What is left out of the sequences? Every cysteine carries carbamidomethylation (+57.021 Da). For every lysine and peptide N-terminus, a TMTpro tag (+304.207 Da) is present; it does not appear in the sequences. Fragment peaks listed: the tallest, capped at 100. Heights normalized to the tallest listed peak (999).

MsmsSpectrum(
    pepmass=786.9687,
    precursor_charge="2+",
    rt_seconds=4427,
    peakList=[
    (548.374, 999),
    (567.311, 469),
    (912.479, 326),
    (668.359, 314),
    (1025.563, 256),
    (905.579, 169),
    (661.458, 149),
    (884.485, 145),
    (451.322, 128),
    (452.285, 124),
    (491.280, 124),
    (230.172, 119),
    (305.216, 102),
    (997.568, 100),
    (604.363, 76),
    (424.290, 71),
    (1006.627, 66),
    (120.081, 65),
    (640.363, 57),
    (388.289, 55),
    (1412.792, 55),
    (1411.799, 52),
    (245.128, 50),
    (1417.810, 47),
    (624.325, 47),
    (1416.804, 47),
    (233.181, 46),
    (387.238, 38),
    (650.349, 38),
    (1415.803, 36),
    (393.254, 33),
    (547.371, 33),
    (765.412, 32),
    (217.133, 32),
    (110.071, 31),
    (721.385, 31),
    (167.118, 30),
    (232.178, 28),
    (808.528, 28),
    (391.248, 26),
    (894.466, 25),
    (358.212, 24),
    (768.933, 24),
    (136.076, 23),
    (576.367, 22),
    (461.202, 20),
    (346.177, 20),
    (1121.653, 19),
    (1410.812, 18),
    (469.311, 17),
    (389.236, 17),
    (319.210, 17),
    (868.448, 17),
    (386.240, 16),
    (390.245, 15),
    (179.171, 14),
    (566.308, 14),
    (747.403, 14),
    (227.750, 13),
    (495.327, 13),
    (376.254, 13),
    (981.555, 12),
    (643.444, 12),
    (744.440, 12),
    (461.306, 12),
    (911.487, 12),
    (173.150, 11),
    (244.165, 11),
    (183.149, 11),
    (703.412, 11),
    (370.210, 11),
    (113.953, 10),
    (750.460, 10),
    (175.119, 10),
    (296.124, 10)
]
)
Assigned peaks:
| m/z | ion |
|---|---|
| 451.322 | y1 +K |
| 548.374 | y2 +P |
| 661.458 | y3 +L |
| 808.528 | y4 +F |
| 905.579 | y5 +P |
| 1006.627 | y6 +T |
| 1121.653 | y7 +D |
| 452.285 | b1 +F |
| 567.311 | b2 +D |
| 668.359 | b3 +T |
| 765.412 | b4 +P |
| 912.479 | b5 +F |
| 1025.563 | b6 +L |
| 643.444 | y3-H2O |
| 650.349 | b3-H2O |
| 747.403 | b4-H2O |
| 894.466 | b5-H2O |
| 424.290 | a1 |
| 640.363 | a3 |
| 884.485 | a5 |
| 997.568 | a6 |
| 217.133 | int PF-CO |
| 245.128 | int PF |
| 346.177 | int TPF |
| 358.212 | int PFL |
| 461.202 | int DTPF |
| 120.081 | imm(F) |
| 305.216 | whole tag |
Top hit: FDTPFLPK - near certain
Mods: only the fixed ones | Chemical formula: C64[13C]14H119N11[15N]4O18 | Monoisotopic mass: 1571.9209 Da | Matched intensity: 74% | Backbone bonds with an ion: 7 of 7 | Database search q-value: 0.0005 | Protein: Ribosomal RNA processing protein 1 homolog B (RRP1B, Q14684) | Protein positions: 645-652 | Order not fixed by the main ion series: none

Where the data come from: The sample was obtained from Homo sapiens. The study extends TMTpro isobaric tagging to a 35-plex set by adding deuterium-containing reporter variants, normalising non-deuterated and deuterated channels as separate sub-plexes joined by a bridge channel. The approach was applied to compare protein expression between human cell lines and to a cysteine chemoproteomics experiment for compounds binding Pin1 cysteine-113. Sample conditions: material: cells. For digestion, trypsin was used. Tandem mass spectra were obtained by HCD.